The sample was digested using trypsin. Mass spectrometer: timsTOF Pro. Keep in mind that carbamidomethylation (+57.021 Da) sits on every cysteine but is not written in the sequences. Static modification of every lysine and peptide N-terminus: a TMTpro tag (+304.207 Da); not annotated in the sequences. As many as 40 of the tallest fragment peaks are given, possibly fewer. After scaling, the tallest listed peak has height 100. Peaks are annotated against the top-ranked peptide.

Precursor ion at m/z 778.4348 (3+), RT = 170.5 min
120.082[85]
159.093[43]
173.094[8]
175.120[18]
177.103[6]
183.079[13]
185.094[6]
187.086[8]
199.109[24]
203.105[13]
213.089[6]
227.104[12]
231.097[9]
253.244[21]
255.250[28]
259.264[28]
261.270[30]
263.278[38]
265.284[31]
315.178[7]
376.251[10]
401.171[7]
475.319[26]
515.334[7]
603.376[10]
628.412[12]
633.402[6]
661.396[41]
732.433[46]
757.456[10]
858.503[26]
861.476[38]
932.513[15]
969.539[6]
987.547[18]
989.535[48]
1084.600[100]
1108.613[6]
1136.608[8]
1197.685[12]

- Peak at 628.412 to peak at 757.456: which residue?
  It works out to 129.044, which fits glutamate (E) (residue mass 129.043).

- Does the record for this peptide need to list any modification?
  No reportable modification.

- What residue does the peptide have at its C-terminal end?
  Arginine, symbol R.

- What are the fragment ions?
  {"120.082": "imm. F", "159.093": "imm. W", "175.120": "y1", "199.109": "PE-CO internal", "227.104": "PE internal", "231.097": "ET internal", "376.251": "b1", "475.319": "b2", "515.334": "y4", "628.412": "y5", "633.402": "a3", "661.396": "b3", "732.433": "b4", "757.456": "y6", "858.503": "y7", "861.476": "b5", "932.513": "b6", "969.539": "y8-H2O", "987.547": "y8", "989.535": "b7", "1084.600": "y9", "1108.613": "a8", "1136.608": "b8", "1197.685": "y10"}

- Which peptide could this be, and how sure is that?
  AVWAEAGFLPETELLNLR
Estimated probability: 99%

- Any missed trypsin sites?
  It has none.

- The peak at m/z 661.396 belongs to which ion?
  The m/z 661.396 peak is b3, meaning the first 3 residues (AVW), charge 1+.